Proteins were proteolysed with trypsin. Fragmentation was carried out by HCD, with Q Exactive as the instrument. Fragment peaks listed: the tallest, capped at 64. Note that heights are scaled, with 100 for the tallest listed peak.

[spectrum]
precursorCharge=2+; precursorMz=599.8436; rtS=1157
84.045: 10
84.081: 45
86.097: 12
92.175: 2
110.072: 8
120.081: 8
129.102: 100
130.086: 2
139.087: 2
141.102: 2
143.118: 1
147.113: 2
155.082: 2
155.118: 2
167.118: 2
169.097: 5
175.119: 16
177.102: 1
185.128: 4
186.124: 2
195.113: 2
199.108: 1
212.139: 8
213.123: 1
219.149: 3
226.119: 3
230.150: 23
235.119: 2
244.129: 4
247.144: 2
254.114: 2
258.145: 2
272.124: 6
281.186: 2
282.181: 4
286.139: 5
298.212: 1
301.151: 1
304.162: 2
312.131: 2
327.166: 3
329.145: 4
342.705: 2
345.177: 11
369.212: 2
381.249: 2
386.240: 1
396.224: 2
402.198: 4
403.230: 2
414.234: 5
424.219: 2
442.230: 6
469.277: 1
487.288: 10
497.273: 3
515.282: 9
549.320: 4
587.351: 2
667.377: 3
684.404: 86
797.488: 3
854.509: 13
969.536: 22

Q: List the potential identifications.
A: TKDGIPAIVER
Match probability: 0.99

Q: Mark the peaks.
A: 684.40 y6, 84.08 K-NH3 immonium, 230.15 b2, 969.54 y9, 175.12 y1, 854.51 y8, 86.10 L/I immonium, 345.18 b3, 84.05 E-H2O immonium, 487.29 a5, 515.28 b5, 212.14 b2-H2O, 286.14 int. DGI, 169.10 int. PA, 414.23 int. KDGI, 282.18 int. IPA, 549.32 y10^2, 185.13 int. AI, 402.20 b4, 244.13 int. KD, 327.17 b3-H2O, 497.27 b5-H2O, 797.49 y7, 667.38 y6-NH3, 403.23 y3, 258.15 b5^2, 587.35 y5, 381.25 int. PAIV, 141.10 int. PA-CO, 304.16 y2, 342.71 y6^2, 213.12 b2-NH3, 301.15 int. KDG